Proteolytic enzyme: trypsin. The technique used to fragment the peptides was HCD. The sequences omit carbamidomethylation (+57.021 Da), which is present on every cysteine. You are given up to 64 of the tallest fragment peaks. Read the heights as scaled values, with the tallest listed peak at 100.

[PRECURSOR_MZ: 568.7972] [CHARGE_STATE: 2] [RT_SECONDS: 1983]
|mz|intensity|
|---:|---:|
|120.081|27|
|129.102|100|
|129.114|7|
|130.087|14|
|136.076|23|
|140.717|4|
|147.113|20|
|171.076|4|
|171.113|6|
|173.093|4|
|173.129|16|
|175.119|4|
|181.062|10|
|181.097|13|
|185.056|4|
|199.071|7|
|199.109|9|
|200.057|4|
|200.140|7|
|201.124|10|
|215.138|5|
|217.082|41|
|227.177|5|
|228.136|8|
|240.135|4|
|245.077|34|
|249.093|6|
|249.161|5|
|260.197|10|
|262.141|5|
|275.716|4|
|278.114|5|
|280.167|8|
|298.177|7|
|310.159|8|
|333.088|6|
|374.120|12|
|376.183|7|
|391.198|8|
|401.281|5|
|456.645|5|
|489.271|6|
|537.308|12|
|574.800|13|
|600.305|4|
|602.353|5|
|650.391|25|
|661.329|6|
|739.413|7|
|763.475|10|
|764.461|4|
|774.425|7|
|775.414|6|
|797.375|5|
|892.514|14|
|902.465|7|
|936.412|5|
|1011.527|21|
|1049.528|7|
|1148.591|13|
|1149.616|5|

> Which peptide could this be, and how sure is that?
DEEILNYLK
P(correct): 0.99

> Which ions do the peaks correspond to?
129.102 (y1-H2O) | 130.087 (y1-NH3) | 136.076 (imm(Y)) | 147.113 (y1) | 217.082 (a2) | 245.077 (b2) | 260.197 (y2) | 374.120 (b3) | 391.198 (internal LNY) | 537.308 (y4) | 650.391 (y5) | 763.475 (y6) | 892.514 (y7)

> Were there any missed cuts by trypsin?
Count: 0.